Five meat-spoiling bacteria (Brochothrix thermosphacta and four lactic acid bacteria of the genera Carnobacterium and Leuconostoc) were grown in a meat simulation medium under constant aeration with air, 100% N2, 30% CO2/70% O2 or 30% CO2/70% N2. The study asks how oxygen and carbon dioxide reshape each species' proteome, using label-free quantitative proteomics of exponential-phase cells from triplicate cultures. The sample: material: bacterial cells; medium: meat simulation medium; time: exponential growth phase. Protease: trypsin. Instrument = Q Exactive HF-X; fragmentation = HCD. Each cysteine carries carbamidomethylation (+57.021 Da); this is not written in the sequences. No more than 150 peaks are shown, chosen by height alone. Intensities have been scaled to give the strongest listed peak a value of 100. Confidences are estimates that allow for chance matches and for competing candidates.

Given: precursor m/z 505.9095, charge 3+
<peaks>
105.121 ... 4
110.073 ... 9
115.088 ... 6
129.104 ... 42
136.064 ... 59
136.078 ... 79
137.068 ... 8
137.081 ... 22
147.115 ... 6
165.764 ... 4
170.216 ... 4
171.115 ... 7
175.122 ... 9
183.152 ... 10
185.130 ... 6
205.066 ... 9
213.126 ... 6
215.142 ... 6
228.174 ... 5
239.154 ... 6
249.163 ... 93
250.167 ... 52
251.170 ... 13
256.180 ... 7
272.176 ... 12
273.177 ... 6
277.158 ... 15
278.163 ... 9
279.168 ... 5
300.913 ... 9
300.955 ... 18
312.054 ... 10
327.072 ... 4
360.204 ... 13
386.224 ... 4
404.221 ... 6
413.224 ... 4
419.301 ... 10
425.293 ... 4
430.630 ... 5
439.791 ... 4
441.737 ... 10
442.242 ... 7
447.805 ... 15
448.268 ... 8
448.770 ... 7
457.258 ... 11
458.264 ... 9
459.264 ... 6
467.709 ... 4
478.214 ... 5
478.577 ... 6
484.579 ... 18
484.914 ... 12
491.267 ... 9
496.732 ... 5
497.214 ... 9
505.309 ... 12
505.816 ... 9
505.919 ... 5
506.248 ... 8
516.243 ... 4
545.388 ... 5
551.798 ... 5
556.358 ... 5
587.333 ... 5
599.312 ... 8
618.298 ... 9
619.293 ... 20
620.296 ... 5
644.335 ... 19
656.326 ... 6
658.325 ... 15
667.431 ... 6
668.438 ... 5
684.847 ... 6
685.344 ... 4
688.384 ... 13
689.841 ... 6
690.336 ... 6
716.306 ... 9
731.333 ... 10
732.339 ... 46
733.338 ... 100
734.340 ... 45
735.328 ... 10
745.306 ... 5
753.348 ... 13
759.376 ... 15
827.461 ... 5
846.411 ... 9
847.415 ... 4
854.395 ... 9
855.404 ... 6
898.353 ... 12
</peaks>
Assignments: 175.12 y(1) +R; 360.20 y(4) +GAG; 587.33 y(6) +NI; 688.38 y(7) +T; 413.22 y(8)^2+ +H; 441.74 y(9)^2+ +G; 491.27 y(10)^2+ +V; 599.31 y(12)^2+ +SE; 656.33 y(13)^2+ +N; 684.85 y(14)^2+ +G; 205.07 b(2) +M[+15.9949]G; 404.22 y(8)-18^2+; 484.58 precursor-64^3+; 110.07 Imm-H; 442.24 y(9)^2+ M+1; 484.91 precursor-64^3+ M+1; 685.34 y(14)^2+ M+1
ID: M[+15.9949]GNSEVGHTNIGAGR [90%]
Mods: oxidation on M1
Monoisotopic mass: 1514.6896 Da
Mass error: +11.3 ppm
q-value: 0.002
Precursor neutral mass: 1514.707 Da
Specificity: one end was not made by the enzyme